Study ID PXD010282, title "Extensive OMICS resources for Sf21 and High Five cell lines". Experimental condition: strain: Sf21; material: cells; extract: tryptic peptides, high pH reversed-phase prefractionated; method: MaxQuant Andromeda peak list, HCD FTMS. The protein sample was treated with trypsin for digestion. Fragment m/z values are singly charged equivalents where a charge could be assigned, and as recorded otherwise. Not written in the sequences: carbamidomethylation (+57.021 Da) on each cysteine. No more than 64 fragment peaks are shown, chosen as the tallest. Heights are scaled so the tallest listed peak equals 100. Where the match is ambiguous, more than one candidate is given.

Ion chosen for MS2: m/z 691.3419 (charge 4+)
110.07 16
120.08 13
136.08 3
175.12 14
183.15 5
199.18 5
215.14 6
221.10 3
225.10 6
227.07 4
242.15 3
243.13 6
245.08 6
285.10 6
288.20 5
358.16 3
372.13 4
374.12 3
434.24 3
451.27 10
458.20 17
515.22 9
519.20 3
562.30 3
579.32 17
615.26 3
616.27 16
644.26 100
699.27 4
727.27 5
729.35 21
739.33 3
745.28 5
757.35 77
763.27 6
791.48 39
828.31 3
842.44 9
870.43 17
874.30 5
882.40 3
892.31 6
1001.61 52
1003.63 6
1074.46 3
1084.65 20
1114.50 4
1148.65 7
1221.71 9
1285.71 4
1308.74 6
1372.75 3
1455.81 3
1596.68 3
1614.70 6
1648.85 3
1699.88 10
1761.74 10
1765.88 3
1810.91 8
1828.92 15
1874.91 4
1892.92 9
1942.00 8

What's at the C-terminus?
The residue is arginine (R).

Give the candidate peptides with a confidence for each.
{"RGEDGEIIEDEFSHM(ox)PIVLQYLR": 0.99}

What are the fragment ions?
110.07  imm H
120.08  imm F
136.08  imm Y
175.12  y1
215.14  EI-CO internal
225.10  SH internal
227.07  ED-H2O internal
242.15  LQ internal
243.13  EI internal
245.08  ED internal
285.10  HM(ox) internal
288.20  y2
358.16  IED internal
372.13  SHM(ox) internal
374.12  EDE internal
434.24  y3-NH3
451.27  y3
458.20  b4
515.22  b5
519.20  FSHM(ox) internal
562.30  y4-NH3
579.32  y4
616.27  a6
644.26  b6
729.35  a7
739.33  b13 2+
757.35  b7
791.48  y6
842.44  a8
870.43  b8
1001.61  y8
1084.65  y9-CH4SO
1114.50  b10
1148.65  y9
1221.71  y10-CH4SO
1285.71  y10
1308.74  y11-CH4SO
1372.75  y11
1455.81  y12-CH4SO
1596.68  b14-H2O
1614.70  b14
1648.85  y13
1699.88  y14-CH4SO
1761.74  b15
1828.92  y15-CH4SO
1874.91  y15-H2O
1892.92  y15
1942.00  y16-CH4SO

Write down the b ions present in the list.
b4, b5, b6, b7, b8, b10, b13, b14 and b15.